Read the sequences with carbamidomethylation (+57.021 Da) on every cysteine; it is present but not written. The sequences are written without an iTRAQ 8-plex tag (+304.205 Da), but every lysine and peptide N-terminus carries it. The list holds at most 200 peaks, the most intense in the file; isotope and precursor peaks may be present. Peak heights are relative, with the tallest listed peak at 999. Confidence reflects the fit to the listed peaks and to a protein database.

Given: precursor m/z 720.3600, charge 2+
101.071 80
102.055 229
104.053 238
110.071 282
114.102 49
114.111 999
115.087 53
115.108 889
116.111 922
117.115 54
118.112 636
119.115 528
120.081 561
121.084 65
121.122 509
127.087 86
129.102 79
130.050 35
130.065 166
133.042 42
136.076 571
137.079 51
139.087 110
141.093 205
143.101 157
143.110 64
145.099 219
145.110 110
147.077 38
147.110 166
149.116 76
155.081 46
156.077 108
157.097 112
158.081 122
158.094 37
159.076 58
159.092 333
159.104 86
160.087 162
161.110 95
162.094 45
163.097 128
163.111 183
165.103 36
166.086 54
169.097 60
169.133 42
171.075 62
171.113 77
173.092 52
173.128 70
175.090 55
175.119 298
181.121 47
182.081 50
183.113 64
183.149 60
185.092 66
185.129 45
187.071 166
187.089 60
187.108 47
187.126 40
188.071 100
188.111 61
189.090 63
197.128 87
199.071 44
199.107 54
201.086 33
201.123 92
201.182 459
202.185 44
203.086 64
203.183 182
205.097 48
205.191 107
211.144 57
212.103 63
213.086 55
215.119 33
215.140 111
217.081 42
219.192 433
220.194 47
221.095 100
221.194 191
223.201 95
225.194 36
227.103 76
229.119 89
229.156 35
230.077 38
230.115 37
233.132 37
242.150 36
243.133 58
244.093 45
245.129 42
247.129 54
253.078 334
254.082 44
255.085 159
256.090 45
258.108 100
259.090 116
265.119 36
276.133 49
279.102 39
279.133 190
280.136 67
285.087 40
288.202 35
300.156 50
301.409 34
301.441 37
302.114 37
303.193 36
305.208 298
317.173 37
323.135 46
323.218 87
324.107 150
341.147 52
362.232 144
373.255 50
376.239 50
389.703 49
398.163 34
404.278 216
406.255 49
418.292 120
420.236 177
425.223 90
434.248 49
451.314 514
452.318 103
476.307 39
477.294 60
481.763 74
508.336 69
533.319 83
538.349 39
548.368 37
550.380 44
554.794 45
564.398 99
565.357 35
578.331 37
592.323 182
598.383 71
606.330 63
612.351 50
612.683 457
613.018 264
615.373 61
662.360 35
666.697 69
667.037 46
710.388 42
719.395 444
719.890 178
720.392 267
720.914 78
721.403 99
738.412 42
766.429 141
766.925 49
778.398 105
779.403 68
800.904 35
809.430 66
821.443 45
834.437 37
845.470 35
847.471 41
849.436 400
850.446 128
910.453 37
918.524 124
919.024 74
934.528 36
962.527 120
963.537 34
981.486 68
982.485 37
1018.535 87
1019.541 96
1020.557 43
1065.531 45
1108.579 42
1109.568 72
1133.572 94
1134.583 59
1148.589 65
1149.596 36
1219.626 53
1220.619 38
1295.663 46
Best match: TADWALGEAMA
Conf.: good, 90%
Not ruled out: none found
Modified residues: only the fixed ones
Chemical formula: C56[13C]7H98N15[15N]O20S
Calculated mass: 1438.7069 Da
Error: -1.0 ppm
Explained intensity: 30%
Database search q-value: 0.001
From protein: oxoglutarate dehydrogenase (succinyl-transferring) (C7M84_000101, A0A3R7MFH7)
Protein positions: 405-415
Order taken from the database: M10-A11
Identified fragments:
mz,ion
221.095,y2
406.255,b1
477.294,b2
592.323,b3
778.398,b4
849.436,b5
962.527,b6
1019.541,b7
1148.589,b8
1219.626,b9
203.086,y2-H2O
821.443,a5
934.528,a6
102.055,E immonium
104.053,M immonium
159.092,W immonium
114.102,reporter ion
114.111,reporter ion
115.108,reporter ion
116.111,reporter ion
117.115,reporter ion
118.112,reporter ion
119.115,reporter ion
121.122,reporter ion
779.403,b4 M+1
850.446,b5 M+1
963.537,b6 M+1
1149.596,b8 M+1
1220.619,b9 M+1

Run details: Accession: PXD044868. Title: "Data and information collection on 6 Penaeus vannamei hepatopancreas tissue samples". The sample derives from Penaeus vannamei. Proteolysis: trypsin. Instrument of acquisition: Q Exactive HF.